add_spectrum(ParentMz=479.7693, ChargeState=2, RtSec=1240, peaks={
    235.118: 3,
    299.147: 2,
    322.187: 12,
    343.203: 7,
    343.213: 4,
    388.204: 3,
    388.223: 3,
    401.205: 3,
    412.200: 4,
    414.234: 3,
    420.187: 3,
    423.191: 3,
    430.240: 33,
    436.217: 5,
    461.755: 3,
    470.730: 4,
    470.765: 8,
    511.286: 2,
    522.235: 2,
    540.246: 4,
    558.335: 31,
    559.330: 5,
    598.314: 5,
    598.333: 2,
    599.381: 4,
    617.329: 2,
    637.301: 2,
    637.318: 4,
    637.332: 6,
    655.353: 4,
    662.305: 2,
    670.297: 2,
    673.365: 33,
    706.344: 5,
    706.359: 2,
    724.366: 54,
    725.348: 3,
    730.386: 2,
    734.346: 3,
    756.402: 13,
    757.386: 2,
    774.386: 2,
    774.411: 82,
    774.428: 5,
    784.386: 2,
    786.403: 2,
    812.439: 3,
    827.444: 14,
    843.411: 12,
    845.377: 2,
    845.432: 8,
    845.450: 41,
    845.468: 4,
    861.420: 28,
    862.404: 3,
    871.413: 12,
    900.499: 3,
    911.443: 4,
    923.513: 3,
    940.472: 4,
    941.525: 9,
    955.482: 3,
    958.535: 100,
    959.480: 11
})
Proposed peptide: LATDKSPAR (confidence 0.99)
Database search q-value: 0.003
Specificity: one end was not made by the enzyme
What each peak is: 343.21 [y3], 401.21 [b4], 430.24 [y4], 470.77 [prec-H2O++], 511.29 [b5-H2O], 558.34 [y5], 598.31 [b6-H2O], 655.35 [y6-H2O], 673.37 [y6], 756.40 [y7-H2O], 757.39 [y7-NH3], 774.41 [y7], 827.44 [y8-H2O], 845.45 [y8], 958.54 [prec]

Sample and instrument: In terms of species, the sample is from Chryseobacterium nematophagum. Recorded for this sample: material: culture supernatant (secreted proteins); time: overnight culture; extract: TCA precipitation. Proteins were subjected to digestion with trypsin. Which instrument? timsTOF HT.